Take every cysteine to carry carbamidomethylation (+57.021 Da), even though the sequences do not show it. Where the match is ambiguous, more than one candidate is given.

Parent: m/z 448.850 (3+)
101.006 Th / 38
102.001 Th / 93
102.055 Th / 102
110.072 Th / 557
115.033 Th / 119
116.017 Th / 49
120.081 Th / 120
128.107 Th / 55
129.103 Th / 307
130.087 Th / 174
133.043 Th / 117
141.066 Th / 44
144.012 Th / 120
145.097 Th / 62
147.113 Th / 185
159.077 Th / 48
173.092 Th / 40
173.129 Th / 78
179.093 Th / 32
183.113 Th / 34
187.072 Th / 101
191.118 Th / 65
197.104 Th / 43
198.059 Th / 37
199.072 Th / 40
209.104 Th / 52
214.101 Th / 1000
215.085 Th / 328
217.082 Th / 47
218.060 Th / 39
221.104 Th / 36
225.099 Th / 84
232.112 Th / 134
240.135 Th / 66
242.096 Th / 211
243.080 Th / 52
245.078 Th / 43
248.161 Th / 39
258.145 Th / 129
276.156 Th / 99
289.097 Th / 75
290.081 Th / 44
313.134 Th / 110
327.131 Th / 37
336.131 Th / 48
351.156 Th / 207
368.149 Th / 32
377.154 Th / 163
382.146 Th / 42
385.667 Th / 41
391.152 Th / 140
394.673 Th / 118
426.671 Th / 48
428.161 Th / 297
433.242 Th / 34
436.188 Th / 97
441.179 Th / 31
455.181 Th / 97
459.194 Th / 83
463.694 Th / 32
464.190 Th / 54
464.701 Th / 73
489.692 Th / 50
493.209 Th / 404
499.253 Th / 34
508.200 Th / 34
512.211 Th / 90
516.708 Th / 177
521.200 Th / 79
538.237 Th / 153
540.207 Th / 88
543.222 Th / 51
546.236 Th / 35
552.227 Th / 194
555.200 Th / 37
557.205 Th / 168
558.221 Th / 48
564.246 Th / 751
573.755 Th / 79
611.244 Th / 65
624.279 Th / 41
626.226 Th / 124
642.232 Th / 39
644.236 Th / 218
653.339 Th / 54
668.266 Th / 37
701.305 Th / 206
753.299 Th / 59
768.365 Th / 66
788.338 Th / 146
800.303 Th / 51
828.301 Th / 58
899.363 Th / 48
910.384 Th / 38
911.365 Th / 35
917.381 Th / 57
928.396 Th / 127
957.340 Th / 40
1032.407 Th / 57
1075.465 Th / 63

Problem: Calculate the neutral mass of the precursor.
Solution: 1343.528 Da, where the mass equals 3 times (m/z − 1.00728).

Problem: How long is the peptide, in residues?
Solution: It has 11 residues.

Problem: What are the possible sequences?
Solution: [Acetyl]-TSENNLSS[Phospho]NEK (85%); [Acetyl]-TSENNLS[Phospho]SNEK (10%)
Same sequence; the site is what is uncertain.

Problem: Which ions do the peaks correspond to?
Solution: 147.113 = y1; 276.156 = y2; 557.205 = y4; 644.236 = y5; 436.188 = y7^2+; 493.209 = y8^2+; 701.305 = b6; 788.338 = b7; 129.103 = y1-H2O; 130.087 = y1-NH3; 258.145 = y2-H2O; 546.236 = y5-H3PO4; 626.226 = y5-H2O; 102.055 = immonium E

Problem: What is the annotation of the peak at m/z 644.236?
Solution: The annotation at m/z 644.236 is y5, which stands for the last 5 residues (SSNEK), charge 1+.